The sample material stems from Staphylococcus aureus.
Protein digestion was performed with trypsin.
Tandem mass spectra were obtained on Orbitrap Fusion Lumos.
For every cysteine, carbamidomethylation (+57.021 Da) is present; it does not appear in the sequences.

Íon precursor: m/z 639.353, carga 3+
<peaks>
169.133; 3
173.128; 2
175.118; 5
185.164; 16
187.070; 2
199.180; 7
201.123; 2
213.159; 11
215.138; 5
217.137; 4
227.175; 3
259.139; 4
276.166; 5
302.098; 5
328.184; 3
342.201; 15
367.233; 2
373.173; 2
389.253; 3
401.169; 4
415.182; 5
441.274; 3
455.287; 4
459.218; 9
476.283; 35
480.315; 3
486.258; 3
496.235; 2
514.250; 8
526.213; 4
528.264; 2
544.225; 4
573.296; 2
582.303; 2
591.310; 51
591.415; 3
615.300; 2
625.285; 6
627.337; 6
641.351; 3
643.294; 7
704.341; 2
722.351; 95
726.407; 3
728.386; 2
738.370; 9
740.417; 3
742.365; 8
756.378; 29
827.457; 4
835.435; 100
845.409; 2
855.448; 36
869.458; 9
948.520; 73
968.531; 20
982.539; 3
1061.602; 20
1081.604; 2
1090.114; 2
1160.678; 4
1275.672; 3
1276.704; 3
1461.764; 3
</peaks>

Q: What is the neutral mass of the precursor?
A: The m/z less the proton mass (1.00728), all multiplied by 3, is 1915.037 Da.

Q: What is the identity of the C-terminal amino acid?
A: Arginine, written R.

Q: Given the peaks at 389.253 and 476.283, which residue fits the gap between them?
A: For a gap of 87.030, the match is serine (S), with residue mass 87.032.

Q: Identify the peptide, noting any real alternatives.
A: LVEIGEDVIILMDSITR [0.99]

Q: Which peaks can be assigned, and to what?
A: int SI-CO (173.128), y1 (175.118), a2 (185.164), int GE (187.070), int II-CO (199.180), int SI (201.123), b2 (213.159), int IT (215.138), int II (227.175), y2-NH3 (259.139), y2 (276.166), int GED (302.098), b3 (342.201), y3 (389.253), int GEDV (401.169), int IGED (415.182), int DVII (441.274), b4 (455.287), y4 (476.283), y5-H2O (573.296), y5 (591.310), b6 (641.351), y6-H2O (704.341), y6 (722.351), a7 (728.386), b7-H2O (738.370), b7 (756.378), a8 (827.457), y7 (835.435), b8 (855.448), y8 (948.520), b9 (968.531), y9 (1061.602), y10 (1160.678), y13 (1461.764)

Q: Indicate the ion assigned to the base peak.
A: m/z 835.435 corresponds to y7, i.e. the last 7 residues (LMDSITR), charge 1+.

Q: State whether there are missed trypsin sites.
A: No missed cleavages.